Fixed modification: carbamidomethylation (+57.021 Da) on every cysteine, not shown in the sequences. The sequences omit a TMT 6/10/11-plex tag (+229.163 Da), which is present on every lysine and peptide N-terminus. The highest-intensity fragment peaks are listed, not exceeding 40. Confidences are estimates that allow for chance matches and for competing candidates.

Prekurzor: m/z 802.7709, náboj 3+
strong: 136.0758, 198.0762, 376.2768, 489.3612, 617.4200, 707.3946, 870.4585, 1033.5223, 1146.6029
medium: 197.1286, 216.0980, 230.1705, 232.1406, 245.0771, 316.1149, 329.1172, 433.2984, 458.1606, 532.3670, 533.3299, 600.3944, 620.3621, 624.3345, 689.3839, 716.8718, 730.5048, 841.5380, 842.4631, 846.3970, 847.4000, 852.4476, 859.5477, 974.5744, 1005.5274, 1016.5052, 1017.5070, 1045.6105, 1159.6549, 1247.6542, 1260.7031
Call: FGVSSYYLTNADELQIK
Confidence: 99%
Alternative assignments: none
Precursor error: +1.0 ppm
Matched intensity: 83%
Measured neutral mass: 2405.291 Da
Order not fixed by the main ion series: F1-V3
What each peak is: b_6 870.4585; y_1 376.2768; b_7 1033.5223; y_2 489.3612; Imm-Y 136.0758; y_3 617.4200; b_5 707.3946; b_8 1146.6029; y_4 730.5048; y_6 974.5744; whole tag 230.1705; b_5-H2O 689.3839; a_6 842.4631; y_5 859.5477; y_3-NH3 600.3944; a_7 1005.5274; b_3 533.3299; b_6-H2O 852.4476; b_9 1247.6542; y_7 1045.6105; b_4 620.3621; y_8 1159.6549; int(TN) 216.0980; int(ADE) 316.1149; int(DE) 245.0771; y_9 1260.7031; y_5-H2O 841.5380

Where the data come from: Sample: Arabidopsis thaliana. Sample conditions: strain: Col-4; material: seedlings; genotype: wild type; medium: half-strength Murashige and Skoog, 1% sucrose, agar; fraction: 5. The protease here was trypsin. The mass spectrometer used was Orbitrap Fusion Lumos, with HCD as the fragmentation method.